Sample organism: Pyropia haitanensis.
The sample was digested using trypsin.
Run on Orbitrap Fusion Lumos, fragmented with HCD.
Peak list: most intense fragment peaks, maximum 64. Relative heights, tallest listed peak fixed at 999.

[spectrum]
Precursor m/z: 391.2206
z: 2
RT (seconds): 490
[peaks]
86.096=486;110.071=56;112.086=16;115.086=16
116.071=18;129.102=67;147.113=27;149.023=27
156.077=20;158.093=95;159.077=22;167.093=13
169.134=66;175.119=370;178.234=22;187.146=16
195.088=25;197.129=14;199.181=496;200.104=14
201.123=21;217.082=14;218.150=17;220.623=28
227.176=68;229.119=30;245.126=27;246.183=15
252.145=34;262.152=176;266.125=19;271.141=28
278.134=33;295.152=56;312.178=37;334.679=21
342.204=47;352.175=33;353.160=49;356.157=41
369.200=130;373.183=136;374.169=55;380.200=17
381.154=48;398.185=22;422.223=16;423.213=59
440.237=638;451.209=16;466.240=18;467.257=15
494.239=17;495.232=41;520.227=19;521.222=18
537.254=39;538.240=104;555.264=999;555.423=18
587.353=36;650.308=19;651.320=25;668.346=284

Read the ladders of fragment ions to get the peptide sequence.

Charge 2+ and m/z 391.2206 put the neutral mass of the precursor at 780.427 Da.

Here is the y series, read from the C-terminus and starting from water plus a proton (19.018):
y1 175.119: +156.101 = R
y2 312.178: +137.059 = H
y3 369.200: +57.022 = G
y4 440.237: +71.037 = A
y5 555.264: +115.027 = D
y6 668.346: +113.082 = L/I
Beyond the last y ion, up to the whole peptide (MH+): 113.09 = L/I

From the N-terminus, the b series, with one proton (1.007) as its origin:
b2 227.176: +226.169 = maybe L/I + L/I
b3 342.204: +115.028 = D

Spectrum assigned to LLDAGHR (calc. 780.424 Da). Telling L from I takes more than these masses.

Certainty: 99%
Identified fragments:
  86.096 immonium L/I
  110.071 immonium H
  112.086 immonium R-NH3
  158.093 y1-NH3
  167.093 internal GH-CO
  175.119 y1
  195.088 internal GH
  199.181 a2
  201.123 internal LD-CO
  220.623 y4²⁺
  227.176 b2
  229.119 internal LD
  266.125 internal AGH
  278.134 y5²⁺
  295.152 y2-NH3
  312.178 y2
  334.679 y6²⁺
  342.204 b3
  352.175 y3-NH3
  369.200 y3
  381.154 internal DAGH
  422.223 y4-H2O
  423.213 y4-NH3
  440.237 y4
  537.254 y5-H2O
  538.240 y5-NH3
  555.264 y5
  651.320 y6-NH3
  668.346 y6